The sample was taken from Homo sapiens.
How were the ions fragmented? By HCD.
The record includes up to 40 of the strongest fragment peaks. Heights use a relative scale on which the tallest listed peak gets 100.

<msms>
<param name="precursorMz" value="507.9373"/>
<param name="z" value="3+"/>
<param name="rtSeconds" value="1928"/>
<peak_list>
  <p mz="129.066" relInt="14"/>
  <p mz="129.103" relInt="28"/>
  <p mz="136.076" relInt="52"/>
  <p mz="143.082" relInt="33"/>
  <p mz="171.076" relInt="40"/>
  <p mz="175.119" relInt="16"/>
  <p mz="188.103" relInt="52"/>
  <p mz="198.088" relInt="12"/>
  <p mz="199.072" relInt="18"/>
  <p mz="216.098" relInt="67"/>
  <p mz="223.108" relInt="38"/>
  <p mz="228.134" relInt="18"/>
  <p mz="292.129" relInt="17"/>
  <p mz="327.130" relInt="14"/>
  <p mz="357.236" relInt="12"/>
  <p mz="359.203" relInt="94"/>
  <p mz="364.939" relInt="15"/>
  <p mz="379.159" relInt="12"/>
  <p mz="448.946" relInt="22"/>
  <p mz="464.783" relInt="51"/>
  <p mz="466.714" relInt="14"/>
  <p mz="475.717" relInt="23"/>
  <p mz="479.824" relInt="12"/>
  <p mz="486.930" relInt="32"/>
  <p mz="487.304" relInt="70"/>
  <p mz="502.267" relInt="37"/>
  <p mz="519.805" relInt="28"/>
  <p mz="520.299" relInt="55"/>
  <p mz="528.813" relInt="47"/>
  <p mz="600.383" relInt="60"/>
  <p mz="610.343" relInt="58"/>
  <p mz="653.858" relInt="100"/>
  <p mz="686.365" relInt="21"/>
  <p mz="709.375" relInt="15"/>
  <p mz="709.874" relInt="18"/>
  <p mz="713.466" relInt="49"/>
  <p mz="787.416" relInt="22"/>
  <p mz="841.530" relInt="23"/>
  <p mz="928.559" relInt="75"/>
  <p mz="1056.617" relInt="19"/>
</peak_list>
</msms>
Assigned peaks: y11 2+ (653.86) | y3 (359.20) | y8 (928.56) | y4 (487.30) | b2 (216.10) | y5 (600.38) | y10 2+ (610.34) | y9-NH3 2+ (520.30) | a2 (188.10) | imm Y (136.08) | y8 2+ (464.78) | y6 (713.47) | y9 2+ (528.81) | p-NH3 3+ (502.27) | y9-H2O 2+ (519.81) | y7 (841.53) | y9 (1056.62) | b2-NH3 (199.07) | int(YQ) (292.13) | y1 (175.12) | y6 2+ (357.24) | b2-H2O (198.09) | int(SYQ) (379.16)
Top hit: NTSYQSQLIKPSR
Certainty: 0.99
Molecular formula: C65H108N20O22; Species: Homo sapiens; Order not shown by the fragments: N1-T2, P11-S12